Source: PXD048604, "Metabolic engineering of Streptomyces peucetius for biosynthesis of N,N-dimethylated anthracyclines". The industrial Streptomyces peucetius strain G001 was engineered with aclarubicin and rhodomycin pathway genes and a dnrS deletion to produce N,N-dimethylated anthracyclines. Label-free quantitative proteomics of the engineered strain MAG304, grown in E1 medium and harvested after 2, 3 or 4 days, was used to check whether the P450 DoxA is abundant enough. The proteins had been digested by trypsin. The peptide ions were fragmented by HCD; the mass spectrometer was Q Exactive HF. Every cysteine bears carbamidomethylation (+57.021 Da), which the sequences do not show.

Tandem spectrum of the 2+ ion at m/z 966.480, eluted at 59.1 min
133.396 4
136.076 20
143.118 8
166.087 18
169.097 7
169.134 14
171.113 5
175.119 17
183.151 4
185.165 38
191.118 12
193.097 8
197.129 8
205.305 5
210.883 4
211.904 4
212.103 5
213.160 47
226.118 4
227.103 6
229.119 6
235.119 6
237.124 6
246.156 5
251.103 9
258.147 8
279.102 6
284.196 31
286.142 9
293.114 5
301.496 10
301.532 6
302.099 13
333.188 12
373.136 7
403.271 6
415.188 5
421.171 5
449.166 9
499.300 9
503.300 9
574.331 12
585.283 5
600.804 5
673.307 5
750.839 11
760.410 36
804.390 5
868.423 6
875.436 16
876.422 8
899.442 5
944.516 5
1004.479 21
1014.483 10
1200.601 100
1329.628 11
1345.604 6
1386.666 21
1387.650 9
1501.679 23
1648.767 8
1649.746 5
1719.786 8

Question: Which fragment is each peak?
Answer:
175.119: y(1) +R
246.156: y(2) +A
333.188: y(3) +S
574.331: y(6) +AGL
760.410: y(7) +W
875.436: y(8) +D
1004.479: y(9) +E
1200.601: y(11) +PV
600.804: y(11)++
1386.666: y(13) +GE
1501.679: y(14) +N(+0.98)
1648.767: y(15) +F
1719.786: y(16) +A
213.160: b(2) +IV
284.196: b(3) +A
185.165: a(2)
143.118: internal-VA-CO
169.134: internal-PV-CO
171.113: internal-VA
197.129: internal-PV
227.103: internal-EP
229.119: internal-VE
258.147: internal-GLS
302.099: internal-N(+0.98)GE
449.166: internal-FN(+0.98)GE

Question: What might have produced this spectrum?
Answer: IVAFN(+0.98)GEPVEDWAGLSAR (confident)

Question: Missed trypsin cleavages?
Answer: No site was missed.